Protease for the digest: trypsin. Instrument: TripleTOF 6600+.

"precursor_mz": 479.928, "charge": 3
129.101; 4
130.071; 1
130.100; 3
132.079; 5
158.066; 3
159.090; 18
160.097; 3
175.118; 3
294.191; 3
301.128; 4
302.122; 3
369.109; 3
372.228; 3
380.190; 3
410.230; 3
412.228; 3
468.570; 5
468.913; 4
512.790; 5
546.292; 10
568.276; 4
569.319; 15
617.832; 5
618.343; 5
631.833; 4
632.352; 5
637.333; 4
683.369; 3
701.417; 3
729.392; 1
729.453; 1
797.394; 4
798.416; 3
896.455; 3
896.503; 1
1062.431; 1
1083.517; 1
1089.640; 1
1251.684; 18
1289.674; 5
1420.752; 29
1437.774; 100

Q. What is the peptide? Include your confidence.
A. WNIKVNHNEKR - secure, 99%

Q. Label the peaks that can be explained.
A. 175.118: y1, 546.292: y4, 683.369: y5, 797.394: y6, 896.455: y7, 512.790: y8^2, 569.319: y9^2, 1251.684: y10, 301.128: b2, 568.276: b9^2, 617.832: y10-17^2, 159.090: Imm-W

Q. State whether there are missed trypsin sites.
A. Total missed: 2 (after K4 and K10).

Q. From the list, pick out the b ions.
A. b2 and b9.